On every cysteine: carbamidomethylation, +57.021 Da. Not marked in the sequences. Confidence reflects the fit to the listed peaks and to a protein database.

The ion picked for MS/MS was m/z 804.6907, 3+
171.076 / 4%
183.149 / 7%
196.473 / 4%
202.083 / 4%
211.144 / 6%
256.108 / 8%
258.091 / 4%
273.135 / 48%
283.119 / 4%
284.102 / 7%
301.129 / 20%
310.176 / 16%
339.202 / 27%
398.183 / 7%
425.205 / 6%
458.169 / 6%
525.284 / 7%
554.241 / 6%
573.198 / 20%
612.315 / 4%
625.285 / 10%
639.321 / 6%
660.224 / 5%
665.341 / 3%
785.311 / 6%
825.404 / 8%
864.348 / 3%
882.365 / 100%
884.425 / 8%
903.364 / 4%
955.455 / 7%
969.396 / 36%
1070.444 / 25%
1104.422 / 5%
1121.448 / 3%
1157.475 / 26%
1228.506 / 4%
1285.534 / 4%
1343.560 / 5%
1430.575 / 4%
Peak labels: [(882.365, "y7"), (273.135, "a2"), (969.396, "y8"), (339.202, "int(PIQ)"), (1157.475, "y10"), (1070.444, "y9"), (301.129, "b2"), (573.198, "int(PCAED)"), (310.176, "y2"), (625.285, "y5"), (825.404, "b6"), (525.284, "int(WPIQ)"), (183.149, "int(PI-CO)"), (284.102, "b2-NH3"), (398.183, "b3"), (785.311, "y6"), (458.169, "int(PCAE)"), (425.205, "y3"), (639.321, "b5"), (554.241, "y4"), (211.144, "int(PI)"), (258.091, "int(PC)"), (283.119, "b2-H2O"), (1228.506, "y11"), (612.315, "int(PIQWS)"), (202.083, "int(SGG)"), (1285.534, "y12"), (864.348, "y7-H2O")]
Proposed sequence: NWPIQWSASGGASTSPCAEDYK, secure
Mods: only the fixed ones
Share of listed intensity explained: 87%
Bonds covered: 15 of 21
Organism: Sordaria macrospora
Observed mass: 2411.050 Da
Order not shown by the fragments: N1-W2, I4-Q5, S7-G10, Y21-K22

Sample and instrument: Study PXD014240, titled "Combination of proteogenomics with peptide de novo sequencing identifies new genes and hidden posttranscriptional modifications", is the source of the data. Taxon: Sordaria macrospora. Recorded for this sample: strain: R19027 (wild type); genotype: wild type; genome: PRJNA391581; material: mycelium; time: 7 days; medium: BMM liquid medium; method: trypsin digestion, pH 8. The proteins underwent trypsin digestion.